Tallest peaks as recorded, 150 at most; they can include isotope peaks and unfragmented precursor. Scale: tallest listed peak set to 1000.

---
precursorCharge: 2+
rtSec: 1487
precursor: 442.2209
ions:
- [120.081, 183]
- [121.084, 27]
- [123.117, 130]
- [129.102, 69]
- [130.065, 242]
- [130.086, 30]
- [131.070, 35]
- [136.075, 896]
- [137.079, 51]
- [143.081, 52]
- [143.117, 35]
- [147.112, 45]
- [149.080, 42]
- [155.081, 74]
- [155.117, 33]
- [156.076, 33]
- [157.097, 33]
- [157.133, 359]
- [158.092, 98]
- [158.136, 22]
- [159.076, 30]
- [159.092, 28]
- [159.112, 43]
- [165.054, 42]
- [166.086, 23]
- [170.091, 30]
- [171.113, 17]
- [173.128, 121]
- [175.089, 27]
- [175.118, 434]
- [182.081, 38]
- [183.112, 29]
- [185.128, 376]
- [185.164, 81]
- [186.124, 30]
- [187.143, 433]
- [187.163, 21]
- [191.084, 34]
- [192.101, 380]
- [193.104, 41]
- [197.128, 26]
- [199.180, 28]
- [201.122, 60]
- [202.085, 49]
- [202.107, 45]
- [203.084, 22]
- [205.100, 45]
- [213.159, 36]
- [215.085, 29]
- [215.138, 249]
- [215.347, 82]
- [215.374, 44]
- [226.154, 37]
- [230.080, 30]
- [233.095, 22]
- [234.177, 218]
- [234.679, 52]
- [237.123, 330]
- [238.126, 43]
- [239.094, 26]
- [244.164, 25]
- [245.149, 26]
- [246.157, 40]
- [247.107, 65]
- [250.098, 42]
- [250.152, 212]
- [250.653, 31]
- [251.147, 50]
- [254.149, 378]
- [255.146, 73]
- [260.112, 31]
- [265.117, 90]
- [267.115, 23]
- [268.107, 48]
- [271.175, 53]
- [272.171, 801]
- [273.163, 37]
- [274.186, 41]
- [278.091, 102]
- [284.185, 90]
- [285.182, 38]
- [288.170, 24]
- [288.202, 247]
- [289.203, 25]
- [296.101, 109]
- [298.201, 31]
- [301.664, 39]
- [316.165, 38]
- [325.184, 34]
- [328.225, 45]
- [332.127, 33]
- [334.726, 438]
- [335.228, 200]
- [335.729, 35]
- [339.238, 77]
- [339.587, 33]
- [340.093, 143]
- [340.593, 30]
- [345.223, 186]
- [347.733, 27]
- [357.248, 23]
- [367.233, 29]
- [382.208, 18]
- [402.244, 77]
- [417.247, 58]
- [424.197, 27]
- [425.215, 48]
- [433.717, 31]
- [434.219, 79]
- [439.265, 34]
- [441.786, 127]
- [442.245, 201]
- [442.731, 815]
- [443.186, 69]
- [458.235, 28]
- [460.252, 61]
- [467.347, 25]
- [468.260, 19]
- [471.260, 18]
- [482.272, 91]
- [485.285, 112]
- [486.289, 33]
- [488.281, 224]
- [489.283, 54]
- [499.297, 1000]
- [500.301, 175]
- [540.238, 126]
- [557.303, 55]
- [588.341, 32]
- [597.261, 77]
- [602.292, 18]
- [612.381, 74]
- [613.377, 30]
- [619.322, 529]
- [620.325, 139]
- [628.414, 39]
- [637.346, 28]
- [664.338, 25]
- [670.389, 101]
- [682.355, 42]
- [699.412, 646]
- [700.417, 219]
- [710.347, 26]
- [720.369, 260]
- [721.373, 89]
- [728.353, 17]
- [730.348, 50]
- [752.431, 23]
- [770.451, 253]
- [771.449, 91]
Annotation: {"175.118": "y1 +R", "288.202": "y2 +L", "417.247": "y3 +E", "488.281": "y4 +A", "619.322": "y5 +M", "720.369": "y6 +T", "265.117": "b2 +YT", "158.092": "y1-NH3", "271.175": "y2-NH3", "471.260": "y4-NH3", "602.292": "y5-NH3", "247.107": "b2-H2O", "237.123": "a2", "332.127": "internal MAE", "136.075": "imm Y", "137.079": "imm Y M+1", "238.126": "a2 M+1", "289.203": "y2 M+1", "489.283": "y4 M+1", "620.325": "y5 M+1", "721.373": "y6 M+1"}
Peptide: YTMAELR
Estimated probability: 0.99
Also possible: none
Chemical formula: C38H62N10O12S | Calculated mass: 882.4269 Da | Precursor mass error: +0.3 ppm | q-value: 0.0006 | Source protein: Mucin-2 (Fcgbpl1, E9PVG8) | Residues: 80-86 | Observed mass: 882.427 Da | Peptide ends: one end was not made by the enzyme

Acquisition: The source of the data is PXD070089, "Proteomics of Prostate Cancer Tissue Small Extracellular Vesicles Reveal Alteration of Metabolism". Source species: Mus musculus. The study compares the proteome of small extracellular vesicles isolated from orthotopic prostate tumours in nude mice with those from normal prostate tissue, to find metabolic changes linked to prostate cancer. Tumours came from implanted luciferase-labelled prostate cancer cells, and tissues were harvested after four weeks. Recorded for this sample: material: prostate tissue small extracellular vesicles; extract: ultracentrifugation with iodixanol density cushion. enzyme=trypsin. MS instrument: Q Exactive HF | fragmentation: HCD.